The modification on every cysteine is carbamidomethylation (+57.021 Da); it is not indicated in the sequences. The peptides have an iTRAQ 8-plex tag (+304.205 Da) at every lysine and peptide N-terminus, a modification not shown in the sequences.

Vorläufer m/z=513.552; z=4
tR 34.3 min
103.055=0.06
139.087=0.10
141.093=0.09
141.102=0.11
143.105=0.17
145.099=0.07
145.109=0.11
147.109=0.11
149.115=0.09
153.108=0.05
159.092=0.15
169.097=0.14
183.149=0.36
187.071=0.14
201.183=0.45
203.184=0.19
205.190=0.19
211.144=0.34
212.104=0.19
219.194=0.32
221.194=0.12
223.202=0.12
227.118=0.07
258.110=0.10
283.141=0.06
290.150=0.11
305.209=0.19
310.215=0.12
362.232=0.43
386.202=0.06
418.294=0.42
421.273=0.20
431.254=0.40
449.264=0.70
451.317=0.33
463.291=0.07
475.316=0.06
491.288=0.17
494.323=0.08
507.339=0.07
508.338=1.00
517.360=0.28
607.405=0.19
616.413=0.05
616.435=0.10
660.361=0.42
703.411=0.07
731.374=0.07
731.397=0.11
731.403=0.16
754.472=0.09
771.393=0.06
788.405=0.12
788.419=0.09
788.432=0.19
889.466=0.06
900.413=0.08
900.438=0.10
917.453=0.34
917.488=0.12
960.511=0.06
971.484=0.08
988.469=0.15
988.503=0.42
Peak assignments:
508.338	y(2)
449.264	b(2)
362.232	b(1)
988.503	b(8)
660.361	b(4)
431.254	b(2)-H2O
183.149	int(PL-CO)
211.144	int(PL)
917.453	b(7)
451.317	y(1)
421.273	a(2)
607.405	y(3)
212.104	int(PN)
305.209	cleaved tag
187.071	int(GE)
169.097	int(AP)
731.397	b(5)
141.102	int(AP-CO)
900.438	b(7)-NH3
258.110	int(AGE)
754.472	y(4)
788.419	b(6)
889.466	a(7)
283.141	int(PNA)
771.393	b(6)-NH3
Proposed sequence: GSPNAGEAPLVFVGK - highly likely
Modified residues: only the fixed ones | Monoisotopic mass: 2050.1672 Da | Matched intensity: 56% | Protein match: Cytosol aminopeptidase (LAP3, A0ABI7ZES9) | Protein's organism: Felis catus | Measured neutral mass: 2050.179 Da | Residues the ladder does not order: P3-N4, P9-V11

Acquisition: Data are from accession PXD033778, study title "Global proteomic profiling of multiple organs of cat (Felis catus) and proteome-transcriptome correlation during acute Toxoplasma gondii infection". Material from Felis catus was analysed. Cats were orally infected with Toxoplasma gondii PRU cysts or given PBS, and six organs were harvested on day 7 post-infection. iTRAQ 8-plex proteomics compared infected and control cats in each organ. Conditions of this sample: time: 7 days post-infection. Proteolysis was carried out with trypsin. The instrument used was TripleTOF 5600.